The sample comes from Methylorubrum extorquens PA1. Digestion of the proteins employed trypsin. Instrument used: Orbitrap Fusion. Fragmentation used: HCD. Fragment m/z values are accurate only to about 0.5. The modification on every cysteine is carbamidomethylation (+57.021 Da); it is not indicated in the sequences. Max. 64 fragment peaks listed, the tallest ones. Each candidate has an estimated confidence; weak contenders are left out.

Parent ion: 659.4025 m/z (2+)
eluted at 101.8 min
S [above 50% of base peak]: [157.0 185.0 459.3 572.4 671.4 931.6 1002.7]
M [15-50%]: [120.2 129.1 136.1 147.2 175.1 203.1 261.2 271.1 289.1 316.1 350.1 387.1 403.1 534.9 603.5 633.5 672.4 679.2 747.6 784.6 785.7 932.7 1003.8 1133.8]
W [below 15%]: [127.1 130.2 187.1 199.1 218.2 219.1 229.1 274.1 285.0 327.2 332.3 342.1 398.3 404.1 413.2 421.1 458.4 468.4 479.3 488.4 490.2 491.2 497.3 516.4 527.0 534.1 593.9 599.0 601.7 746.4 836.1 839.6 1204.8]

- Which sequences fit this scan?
  IAMAFLVLGLAAK, 99%

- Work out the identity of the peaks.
  120.2 imm F
129.1 y1-H2O
147.2 y1
157.0 a2
185.0 b2
218.2 y2
271.1 y3-H2O
289.1 y3
316.1 b3
387.1 b4
459.3 y5
516.4 b5-H2O
534.1 b5
572.4 y6
671.4 y7
672.4 y7 isotope
746.4 b7
784.6 y8
785.7 y8 isotope
931.6 y9
932.7 y9 isotope
1002.7 y10
1003.8 y10 isotope
1133.8 y11
1204.8 y12

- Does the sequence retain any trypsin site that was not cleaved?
  Count: 0.

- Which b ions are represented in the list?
  b2, b3, b4, b5 and b7.